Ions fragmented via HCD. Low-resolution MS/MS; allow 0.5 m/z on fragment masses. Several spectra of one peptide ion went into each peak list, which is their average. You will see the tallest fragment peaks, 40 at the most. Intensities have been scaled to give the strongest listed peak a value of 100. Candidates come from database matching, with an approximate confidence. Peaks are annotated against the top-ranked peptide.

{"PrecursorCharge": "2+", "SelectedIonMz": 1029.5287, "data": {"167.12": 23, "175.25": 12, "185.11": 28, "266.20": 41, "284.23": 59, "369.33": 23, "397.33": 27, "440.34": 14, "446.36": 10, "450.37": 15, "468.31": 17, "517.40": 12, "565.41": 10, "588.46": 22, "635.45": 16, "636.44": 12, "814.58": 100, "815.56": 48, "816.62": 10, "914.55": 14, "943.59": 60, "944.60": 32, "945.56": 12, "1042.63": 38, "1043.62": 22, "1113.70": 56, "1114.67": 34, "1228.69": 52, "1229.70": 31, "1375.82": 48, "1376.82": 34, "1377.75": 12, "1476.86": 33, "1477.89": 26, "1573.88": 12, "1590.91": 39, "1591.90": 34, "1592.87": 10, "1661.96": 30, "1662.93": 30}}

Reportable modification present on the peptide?
No modification to report.

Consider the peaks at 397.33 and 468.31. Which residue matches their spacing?
Observed difference: 70.98. Matching residue: alanine (A). Residue mass: 71.04.

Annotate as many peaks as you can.
mz,ion
175.25,y1 +R
446.36,y4 +ASL
517.40,y5 +A
588.46,y6 +A
814.58,y8 +PE
943.59,y9 +E
1042.63,y10 +V
1113.70,y11 +A
1228.69,y12 +D
1375.82,y13 +F
1476.86,y14 +T
1590.91,y15 +N
1661.96,y16 +A
185.11,b2 +PS
284.23,b3 +V
397.33,b4 +L
468.31,b5 +A
945.56,b9
1573.88,y15-NH3
167.12,b2-H2O
266.20,b3-H2O
450.37,b5-H2O
565.41,b6-NH3
369.33,a4
440.34,a5
815.56,y8 iso1
944.60,y9 iso1
1043.62,y10 iso1
1114.67,y11 iso1
1229.70,y12 iso1
1376.82,y13 iso1
1477.89,y14 iso1
1591.90,y15 iso1
1662.93,y16 iso1

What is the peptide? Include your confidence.
PSVLANTFDAVEPEAAASLR - secure, 99%

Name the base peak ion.
m/z 814.58 is due to y8, that is, the last 8 residues (PEAAASLR), charge 1+.

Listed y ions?
y1, y4, y5, y6, y8, y9, y10, y11, y12, y13, y14, y15 and y16.

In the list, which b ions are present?
b2, b3, b4, b5 and b9.